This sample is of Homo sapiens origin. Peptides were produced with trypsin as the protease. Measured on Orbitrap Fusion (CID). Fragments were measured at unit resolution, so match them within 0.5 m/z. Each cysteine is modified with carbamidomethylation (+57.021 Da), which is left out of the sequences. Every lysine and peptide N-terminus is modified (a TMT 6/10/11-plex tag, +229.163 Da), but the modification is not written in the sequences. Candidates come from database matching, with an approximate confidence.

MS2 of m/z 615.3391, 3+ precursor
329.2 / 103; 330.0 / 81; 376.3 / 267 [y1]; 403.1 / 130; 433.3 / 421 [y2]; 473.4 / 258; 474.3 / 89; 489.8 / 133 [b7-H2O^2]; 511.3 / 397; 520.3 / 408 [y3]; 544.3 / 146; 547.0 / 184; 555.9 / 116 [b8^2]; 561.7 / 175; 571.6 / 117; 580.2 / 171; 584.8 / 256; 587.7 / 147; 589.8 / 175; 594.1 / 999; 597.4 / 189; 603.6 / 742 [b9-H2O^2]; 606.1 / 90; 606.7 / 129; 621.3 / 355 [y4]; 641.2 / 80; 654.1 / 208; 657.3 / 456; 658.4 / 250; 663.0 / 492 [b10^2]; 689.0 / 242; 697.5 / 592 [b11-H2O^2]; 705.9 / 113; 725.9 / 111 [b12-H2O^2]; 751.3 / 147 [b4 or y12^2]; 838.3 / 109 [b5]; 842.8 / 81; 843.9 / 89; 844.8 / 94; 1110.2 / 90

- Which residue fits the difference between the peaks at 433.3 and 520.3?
  Gap: 87.0 | Match: serine (S) | Residue mass: 87.0

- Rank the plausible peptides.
  NM(ox)LFSGTNITSGK (99%)

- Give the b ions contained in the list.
  b5, b8 and b10.